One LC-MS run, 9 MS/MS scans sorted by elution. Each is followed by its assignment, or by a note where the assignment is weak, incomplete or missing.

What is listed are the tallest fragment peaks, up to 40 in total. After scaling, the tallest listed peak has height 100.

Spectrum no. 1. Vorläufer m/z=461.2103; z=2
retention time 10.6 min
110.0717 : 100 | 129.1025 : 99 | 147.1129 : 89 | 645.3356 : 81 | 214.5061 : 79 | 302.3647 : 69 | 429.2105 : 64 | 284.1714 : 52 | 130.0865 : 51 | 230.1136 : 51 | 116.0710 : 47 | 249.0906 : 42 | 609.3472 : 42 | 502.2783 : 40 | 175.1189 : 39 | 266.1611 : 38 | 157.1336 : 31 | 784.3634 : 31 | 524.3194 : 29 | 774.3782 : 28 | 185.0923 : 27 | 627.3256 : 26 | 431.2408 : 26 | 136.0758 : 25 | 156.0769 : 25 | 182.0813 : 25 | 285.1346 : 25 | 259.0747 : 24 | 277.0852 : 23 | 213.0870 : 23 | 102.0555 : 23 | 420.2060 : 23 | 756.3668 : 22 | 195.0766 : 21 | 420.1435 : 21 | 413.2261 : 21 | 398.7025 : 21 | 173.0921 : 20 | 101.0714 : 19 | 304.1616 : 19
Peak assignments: nothing assigned
Top hit: no reliable match

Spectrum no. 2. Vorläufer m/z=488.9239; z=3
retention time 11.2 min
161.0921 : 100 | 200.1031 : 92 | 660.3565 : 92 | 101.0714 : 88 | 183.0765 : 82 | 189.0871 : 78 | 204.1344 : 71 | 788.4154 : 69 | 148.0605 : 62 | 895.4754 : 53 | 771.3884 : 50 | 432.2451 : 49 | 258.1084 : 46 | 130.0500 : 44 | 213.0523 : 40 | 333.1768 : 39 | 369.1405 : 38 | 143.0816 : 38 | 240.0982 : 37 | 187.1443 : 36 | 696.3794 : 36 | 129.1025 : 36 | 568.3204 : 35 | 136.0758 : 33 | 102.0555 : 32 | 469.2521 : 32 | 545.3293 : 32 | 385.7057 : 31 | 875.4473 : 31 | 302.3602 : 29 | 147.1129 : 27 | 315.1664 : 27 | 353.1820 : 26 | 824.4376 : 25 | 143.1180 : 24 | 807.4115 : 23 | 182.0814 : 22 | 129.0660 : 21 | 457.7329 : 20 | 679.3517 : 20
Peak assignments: nothing assigned
Top hit: no peptide assigned

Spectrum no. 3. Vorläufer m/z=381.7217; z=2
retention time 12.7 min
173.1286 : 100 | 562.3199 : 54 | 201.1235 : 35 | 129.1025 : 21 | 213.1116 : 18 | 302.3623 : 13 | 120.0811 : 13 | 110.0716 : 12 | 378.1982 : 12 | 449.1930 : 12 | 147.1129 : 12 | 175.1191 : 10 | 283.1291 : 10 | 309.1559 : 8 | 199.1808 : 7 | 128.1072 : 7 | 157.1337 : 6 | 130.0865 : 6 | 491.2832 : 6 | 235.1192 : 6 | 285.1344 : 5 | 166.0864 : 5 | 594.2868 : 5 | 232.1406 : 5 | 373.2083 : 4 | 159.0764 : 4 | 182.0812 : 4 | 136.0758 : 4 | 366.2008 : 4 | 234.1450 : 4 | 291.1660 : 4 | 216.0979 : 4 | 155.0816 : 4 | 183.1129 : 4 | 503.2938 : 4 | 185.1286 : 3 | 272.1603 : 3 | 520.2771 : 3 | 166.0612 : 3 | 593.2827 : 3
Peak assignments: 147.1129 (y1 +K) | 234.1450 (y2 +S) | 291.1660 (y3 +G) | 378.1982 (y4 +S) | 491.2832 (y5 +L) | 562.3199 (y6 +A) | 201.1235 (b2 +SI) | 272.1603 (b3 +A) | 129.1025 (y1-18) | 130.0865 (y1-17) | 183.1129 (b2-18) | 173.1286 (a2) | 373.2083 (prec-17^2) | 157.1337 (int IA-28) | 185.1286 (int IA)
Top hit: SIALSGSK
Probability: 0.95
Close rivals: none
Intensity explained: 61% | Order not shown by the fragments: S1-I2

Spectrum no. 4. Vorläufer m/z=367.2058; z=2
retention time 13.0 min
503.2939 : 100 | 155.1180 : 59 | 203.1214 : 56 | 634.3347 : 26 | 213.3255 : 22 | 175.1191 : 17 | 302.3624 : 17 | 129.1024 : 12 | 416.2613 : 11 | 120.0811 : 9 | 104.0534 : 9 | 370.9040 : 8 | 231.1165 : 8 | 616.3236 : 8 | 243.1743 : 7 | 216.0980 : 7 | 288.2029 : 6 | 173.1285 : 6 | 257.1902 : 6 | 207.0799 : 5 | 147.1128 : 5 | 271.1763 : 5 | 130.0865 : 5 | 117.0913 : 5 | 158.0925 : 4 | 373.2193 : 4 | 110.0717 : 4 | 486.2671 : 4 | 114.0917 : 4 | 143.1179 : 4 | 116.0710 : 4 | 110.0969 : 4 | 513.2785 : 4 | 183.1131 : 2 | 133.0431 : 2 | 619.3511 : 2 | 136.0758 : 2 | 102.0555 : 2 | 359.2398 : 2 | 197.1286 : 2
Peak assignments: 175.1191 (y1 +R) | 288.2029 (y2 +L) | 359.2398 (y3 +A) | 416.2613 (y4 +G) | 503.2939 (y5 +S) | 634.3347 (y6 +M) | 231.1165 (b2 +VM) | 158.0925 (y1-17) | 271.1763 (y2-17) | 486.2671 (y5-17) | 616.3236 (y6-18) | 203.1214 (a2) | 216.0980 (int SGA) | 104.0534 (Imm-M)
Top hit: VMSGALR
Probability: 0.98
Close rivals: none
Intensity explained: 56% | Order not shown by the fragments: none

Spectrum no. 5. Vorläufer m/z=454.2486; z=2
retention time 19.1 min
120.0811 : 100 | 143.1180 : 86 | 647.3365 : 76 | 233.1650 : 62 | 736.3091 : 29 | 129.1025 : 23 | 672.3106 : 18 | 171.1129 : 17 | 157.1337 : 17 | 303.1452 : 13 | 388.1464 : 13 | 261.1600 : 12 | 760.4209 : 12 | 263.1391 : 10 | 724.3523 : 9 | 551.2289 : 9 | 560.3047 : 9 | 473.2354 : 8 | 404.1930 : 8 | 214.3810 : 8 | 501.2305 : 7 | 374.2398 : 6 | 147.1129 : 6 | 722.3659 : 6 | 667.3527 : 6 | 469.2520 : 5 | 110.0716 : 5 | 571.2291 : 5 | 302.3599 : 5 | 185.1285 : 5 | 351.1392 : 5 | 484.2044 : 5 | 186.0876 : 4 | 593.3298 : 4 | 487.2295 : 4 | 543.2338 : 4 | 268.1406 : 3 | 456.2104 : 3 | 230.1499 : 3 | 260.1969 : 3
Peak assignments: 147.1129 (y1 +K) | 260.1969 (y2 +I) | 374.2398 (y3 +N) | 560.3047 (y5 +GE) | 647.3365 (y6 +S) | 760.4209 (y7 +L) | 261.1600 (b2 +FL) | 129.1025 (y1-18) | 233.1650 (a2) | 388.1464 (int SGEN) | 120.0811 (Imm-F)
Top hit: FLSGENIK
Probability: 0.90
Close rivals: none
Intensity explained: 51% | Order not shown by the fragments: G4-E5

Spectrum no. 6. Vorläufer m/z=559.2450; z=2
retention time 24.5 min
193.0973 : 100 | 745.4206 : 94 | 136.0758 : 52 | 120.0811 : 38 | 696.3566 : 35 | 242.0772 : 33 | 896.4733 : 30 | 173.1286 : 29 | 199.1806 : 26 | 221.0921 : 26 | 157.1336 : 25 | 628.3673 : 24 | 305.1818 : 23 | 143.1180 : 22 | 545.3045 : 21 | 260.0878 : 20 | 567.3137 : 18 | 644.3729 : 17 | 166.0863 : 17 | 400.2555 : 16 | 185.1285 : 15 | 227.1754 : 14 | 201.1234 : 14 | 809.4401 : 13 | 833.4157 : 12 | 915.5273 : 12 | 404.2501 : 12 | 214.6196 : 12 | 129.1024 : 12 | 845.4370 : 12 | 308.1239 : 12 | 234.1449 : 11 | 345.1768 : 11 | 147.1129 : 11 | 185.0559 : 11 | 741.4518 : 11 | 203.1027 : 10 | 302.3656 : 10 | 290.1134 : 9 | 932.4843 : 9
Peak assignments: nothing assigned
Top hit: not identified
Part of the spectrum fits: GYSIEYVASK/2 at m/z 558.78, with 147.1129 (y1) | 221.0921 (b2) | 234.1449 (y2) | 305.1818 (y3) | 308.1239 (b3) | 404.2501 (y4) | 567.3137 (y5) | 696.3566 (y6) | 809.4401 (y7) | 896.4733 (y8)

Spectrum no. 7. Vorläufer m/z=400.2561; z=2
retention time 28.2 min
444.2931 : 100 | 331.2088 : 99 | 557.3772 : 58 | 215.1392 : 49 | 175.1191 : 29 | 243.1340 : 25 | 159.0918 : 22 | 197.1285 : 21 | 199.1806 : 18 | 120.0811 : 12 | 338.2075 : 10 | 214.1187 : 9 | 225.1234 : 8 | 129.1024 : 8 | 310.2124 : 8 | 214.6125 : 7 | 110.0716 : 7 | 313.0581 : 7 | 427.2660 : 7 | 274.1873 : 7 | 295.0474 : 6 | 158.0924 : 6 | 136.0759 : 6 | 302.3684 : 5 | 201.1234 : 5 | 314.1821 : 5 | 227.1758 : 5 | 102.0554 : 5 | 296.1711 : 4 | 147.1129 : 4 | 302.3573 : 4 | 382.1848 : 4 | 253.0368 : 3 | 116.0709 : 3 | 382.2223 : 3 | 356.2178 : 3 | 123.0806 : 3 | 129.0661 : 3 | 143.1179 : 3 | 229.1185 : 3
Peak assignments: 175.1191 (y1 +R) | 274.1873 (y2 +V) | 331.2088 (y3 +G) | 444.2931 (y4 +I) | 557.3772 (y5 +I) | 243.1340 (b2 +EL) | 356.2178 (b3 +I) | 158.0924 (y1-17) | 314.1821 (y3-17) | 427.2660 (y4-17) | 225.1234 (b2-18) | 338.2075 (b3-18) | 102.0554 (a1) | 215.1392 (a2) | 199.1806 (int LI-28) | 227.1758 (int LI)
Top hit: ELIIGVR
Probability: 0.40
Close rivals: ELILGVR 0.40

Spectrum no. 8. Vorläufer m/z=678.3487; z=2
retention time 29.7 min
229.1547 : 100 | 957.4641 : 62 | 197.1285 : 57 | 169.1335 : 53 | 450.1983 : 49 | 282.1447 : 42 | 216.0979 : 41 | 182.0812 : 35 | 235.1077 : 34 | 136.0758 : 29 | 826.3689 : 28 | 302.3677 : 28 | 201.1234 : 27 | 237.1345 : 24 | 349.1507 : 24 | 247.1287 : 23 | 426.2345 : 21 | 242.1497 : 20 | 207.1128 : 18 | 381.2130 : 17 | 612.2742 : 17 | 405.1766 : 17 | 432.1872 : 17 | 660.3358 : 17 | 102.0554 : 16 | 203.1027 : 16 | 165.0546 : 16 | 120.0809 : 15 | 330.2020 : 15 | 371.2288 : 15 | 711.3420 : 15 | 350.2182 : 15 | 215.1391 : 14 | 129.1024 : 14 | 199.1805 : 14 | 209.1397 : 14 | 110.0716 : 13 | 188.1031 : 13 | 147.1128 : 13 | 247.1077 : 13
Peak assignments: nothing assigned
Top hit: no peptide assigned

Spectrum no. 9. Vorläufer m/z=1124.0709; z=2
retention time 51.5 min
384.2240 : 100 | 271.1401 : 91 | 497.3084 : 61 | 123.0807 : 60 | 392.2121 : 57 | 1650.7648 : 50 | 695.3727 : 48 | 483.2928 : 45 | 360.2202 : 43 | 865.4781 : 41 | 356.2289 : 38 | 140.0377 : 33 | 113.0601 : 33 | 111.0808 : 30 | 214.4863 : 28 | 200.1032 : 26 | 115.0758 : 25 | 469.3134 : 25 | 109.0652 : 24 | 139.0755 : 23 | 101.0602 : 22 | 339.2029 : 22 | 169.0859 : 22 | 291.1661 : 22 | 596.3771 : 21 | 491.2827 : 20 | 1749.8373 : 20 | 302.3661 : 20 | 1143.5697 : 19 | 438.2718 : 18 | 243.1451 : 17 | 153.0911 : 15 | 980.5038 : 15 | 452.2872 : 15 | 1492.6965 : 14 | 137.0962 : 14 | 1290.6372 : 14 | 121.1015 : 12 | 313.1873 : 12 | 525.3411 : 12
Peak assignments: nothing assigned
Top hit: unknown
Part of the spectrum fits: GAAAILVGTSDFYDGIGFVTGSK/2 at m/z 1123.57, with 200.1032 (b3) | 271.1401 (b4) | 291.1661 (y3) | 384.2240 (b5) | 392.2121 (y4) | 491.2827 (y5) | 497.3084 (b6) | 596.3771 (b7) | 695.3727 (y7) | 865.4781 (y9) | 980.5038 (y10) | 1143.5697 (y11) | 1290.6372 (y12) | 1492.6965 (y14) | 1650.7648 (y16) | 1749.8373 (y17)

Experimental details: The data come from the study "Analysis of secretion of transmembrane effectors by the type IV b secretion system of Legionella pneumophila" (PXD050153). Origin (species): Legionella pneumophila. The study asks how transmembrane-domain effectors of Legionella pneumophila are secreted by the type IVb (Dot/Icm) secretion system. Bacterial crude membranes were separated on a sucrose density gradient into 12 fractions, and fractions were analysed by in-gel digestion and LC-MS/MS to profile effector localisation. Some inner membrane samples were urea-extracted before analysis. The enzyme used for digestion was trypsin. The measurements used Q Exactive as the mass spectrometer and HCD for fragmentation.